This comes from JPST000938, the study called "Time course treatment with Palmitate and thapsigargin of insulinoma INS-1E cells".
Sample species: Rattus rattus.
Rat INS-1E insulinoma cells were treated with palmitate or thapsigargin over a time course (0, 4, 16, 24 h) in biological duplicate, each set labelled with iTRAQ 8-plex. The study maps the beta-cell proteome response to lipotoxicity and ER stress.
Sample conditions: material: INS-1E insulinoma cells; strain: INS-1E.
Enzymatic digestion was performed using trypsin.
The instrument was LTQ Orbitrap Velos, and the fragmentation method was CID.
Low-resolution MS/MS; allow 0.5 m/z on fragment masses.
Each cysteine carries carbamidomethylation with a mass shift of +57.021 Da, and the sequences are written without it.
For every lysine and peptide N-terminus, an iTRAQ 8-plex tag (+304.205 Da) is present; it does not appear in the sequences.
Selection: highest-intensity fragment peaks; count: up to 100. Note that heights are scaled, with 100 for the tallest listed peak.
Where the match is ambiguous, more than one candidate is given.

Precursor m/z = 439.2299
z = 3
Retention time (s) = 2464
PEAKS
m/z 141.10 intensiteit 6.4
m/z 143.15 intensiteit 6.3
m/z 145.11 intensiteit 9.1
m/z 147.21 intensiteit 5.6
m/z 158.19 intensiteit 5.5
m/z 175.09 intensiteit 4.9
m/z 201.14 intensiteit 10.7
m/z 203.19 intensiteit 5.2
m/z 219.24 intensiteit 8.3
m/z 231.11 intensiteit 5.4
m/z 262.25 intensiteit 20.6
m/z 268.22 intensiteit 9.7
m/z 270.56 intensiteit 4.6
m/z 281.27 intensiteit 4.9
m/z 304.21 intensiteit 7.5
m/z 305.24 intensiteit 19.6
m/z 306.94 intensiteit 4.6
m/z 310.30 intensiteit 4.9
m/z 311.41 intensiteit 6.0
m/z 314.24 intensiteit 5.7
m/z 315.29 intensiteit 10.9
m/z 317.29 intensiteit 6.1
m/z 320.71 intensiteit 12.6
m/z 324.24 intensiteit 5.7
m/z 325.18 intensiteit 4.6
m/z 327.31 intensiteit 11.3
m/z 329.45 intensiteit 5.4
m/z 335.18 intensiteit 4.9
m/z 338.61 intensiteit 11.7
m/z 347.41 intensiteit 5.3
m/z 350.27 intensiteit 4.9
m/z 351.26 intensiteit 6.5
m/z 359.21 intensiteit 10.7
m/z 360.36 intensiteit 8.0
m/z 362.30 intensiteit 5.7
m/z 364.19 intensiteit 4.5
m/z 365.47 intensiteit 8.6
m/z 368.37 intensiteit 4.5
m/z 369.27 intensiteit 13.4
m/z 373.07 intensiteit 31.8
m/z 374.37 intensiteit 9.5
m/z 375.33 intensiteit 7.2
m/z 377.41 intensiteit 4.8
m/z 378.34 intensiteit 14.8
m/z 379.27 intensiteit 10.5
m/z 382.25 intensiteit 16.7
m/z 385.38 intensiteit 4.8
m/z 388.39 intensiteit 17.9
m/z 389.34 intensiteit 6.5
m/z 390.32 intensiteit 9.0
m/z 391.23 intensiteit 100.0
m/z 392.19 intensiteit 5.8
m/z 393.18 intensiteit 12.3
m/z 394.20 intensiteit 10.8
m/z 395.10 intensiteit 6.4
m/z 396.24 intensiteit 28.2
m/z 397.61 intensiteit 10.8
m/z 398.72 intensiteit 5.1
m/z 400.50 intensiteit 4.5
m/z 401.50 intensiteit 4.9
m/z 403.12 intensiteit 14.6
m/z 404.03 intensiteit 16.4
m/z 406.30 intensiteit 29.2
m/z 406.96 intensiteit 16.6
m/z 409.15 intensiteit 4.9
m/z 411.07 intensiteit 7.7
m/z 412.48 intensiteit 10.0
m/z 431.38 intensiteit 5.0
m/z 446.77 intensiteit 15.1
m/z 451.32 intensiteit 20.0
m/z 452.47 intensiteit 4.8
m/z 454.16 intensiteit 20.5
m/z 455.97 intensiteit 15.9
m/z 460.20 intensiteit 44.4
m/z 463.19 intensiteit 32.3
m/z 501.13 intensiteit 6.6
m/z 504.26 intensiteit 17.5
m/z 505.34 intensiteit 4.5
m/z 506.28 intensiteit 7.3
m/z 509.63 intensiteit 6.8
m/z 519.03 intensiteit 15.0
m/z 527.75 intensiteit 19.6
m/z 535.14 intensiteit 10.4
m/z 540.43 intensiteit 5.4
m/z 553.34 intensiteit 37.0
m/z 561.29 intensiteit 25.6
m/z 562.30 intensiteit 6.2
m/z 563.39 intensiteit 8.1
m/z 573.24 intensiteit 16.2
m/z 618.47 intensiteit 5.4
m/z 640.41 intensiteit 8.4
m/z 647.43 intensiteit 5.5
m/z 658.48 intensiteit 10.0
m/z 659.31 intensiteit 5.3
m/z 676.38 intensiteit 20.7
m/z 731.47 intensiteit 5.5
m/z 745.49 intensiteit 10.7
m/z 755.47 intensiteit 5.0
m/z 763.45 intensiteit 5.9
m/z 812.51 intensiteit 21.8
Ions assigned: 175.09 y1 +R, 262.25 y2 +S, 391.23 y3 +E, 504.26 y4 +L, 561.29 y5 +G, 281.27 y5^2, 676.38 y6 +D, 338.61 y6^2, 763.45 y7 +S, 382.25 y7^2, 455.97 y8^2 +F, 406.30 b1 +T, 553.34 b2 +F, 640.41 b3 +S, 755.47 b4 +D, 812.51 b5 +G, 406.96 b5^2, 463.19 b6^2 +L, 527.75 b7^2 +E, 369.27 b4-H2O^2, 378.34 a1 or b4^2, 392.19 y3+i, 505.34 y4+i
Candidate peptides:
1. TFSDGLESR | 99%
Modified residues: only the fixed ones | Molecular formula: C49[13C]7H90N15[15N]O20 | Theoretical neutral mass: 1314.6722 Da | Error: -3.3 ppm | Cleavages seen: 8 of 8 | Residues whose order the peaks leave open: none